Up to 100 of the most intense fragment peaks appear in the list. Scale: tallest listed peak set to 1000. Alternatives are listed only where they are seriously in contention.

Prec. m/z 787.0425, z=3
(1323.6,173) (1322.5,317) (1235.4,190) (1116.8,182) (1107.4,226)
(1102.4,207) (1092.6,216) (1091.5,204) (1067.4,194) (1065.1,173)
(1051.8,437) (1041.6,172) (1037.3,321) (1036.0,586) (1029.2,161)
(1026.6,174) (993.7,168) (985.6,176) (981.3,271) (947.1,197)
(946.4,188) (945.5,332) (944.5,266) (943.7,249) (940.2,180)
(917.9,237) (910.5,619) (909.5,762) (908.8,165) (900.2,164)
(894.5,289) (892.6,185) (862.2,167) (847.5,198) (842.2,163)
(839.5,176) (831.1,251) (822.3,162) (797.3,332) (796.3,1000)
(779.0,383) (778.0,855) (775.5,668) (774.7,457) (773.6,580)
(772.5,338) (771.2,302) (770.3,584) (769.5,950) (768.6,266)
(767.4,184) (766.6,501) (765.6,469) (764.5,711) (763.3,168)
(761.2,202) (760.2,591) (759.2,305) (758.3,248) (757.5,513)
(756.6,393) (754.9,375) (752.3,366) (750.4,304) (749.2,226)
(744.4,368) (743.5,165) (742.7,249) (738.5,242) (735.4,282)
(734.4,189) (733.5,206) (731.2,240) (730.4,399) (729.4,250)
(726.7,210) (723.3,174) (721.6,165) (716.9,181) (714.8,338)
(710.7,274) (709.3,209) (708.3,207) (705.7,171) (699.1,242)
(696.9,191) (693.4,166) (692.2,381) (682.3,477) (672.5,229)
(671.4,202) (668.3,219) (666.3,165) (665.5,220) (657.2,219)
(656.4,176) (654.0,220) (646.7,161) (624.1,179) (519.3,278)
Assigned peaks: 519.3 y4, 682.3 y5, 692.2 y18^3+, 708.3 y12^2+, 796.3 y6, 797.3 y6 13C, 839.5 b16^2+, 909.5 y7, 944.5 b9, 1036.0 b19^2+, 1037.3 y8 or y18^2+, 1091.5 b10, 1322.5 b13, 1323.6 b13 13C
Rank 1: GVEAARDNMFSGSKINYTENR - high, 99%
Chemical formula: C98H155N31O35S
Theoretical neutral mass: 2358.1023 Da
Precursor error: +1.4 ppm
Matched intensity: 18%
Bond coverage: 9 of 20
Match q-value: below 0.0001

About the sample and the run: Organism(s): Mus musculus. Recorded for this sample: material: pulmonary artery smooth muscle cells; treatment: hypoxia. Cleavage enzyme: trypsin. Measurements were performed with Orbitrap Fusion ETD as the instrument. Fragment tolerance: 0.5 m/z.